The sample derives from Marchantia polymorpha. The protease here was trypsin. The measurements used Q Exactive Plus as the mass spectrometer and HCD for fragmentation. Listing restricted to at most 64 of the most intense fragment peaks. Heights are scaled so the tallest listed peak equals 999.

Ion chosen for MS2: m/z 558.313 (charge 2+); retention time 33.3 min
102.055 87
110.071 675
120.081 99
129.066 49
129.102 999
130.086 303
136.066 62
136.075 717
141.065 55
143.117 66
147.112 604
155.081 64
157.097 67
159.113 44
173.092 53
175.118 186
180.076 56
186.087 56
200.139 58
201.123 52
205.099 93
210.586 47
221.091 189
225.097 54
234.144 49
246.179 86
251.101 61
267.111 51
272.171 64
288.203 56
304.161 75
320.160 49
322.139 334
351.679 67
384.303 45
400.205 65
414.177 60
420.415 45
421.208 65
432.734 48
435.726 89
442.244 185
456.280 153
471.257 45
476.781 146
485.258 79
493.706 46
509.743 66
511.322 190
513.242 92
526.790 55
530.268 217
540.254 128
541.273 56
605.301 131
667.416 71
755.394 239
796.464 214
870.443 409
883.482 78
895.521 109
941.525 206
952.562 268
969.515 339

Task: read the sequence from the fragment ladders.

The precursor at m/z 558.313, charge 2+, has a neutral mass of 1114.611 Da.

y-ion series, C-terminus onward, starting at 19.018 (water plus a proton):
y1 147.112: +128.094 = K
y2 246.179: +99.067 = V
y 511.322: +265.143 = tentatively H + K, order unknown
y 667.416: +156.094 = R
y 796.464: +129.048 = E
y 895.521: +99.057 = V
y 952.562: +57.041 = G
Final y -> MH+: 163.06 = Y

With a proton (1.007) as the starting point, the b ladder from the N-terminus reads:
b2 221.091: +220.084 = tentatively G + Y, order unknown
b3 320.160: +99.069 = V
b5 605.301: +285.141 = tentatively E + R, or V + W, order unknown
b 870.443: +265.142 = tentatively H + K, order unknown
b 969.515: +99.072 = V
Subtract the last b ion from the whole peptide (MH+, less water): 128.09 = K

From these steps alone: YGVER[265.142]VK.

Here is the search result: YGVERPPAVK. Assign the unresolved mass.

PPA weighs 265.143, for the gap of 265.142.
The peptide's calculated mass is 1114.613 Da.

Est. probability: 99%
Annotation: y1 (147.11), y2 (246.18), y5 (511.32), y6 (667.42), y7 (796.46), y8 (895.52), y9 (952.56), y9(2+) (476.78), b2 (221.09), b3 (320.16), b5 (605.30), b6(2+) (351.68), b7(2+) (400.21), b8 (870.44), b8(2+) (435.73), b9 (969.52), b9(2+) (485.26), y1-H2O (129.10), y1-NH3 (130.09), int. GV (157.10), E immonium (102.06), Y immonium (136.08)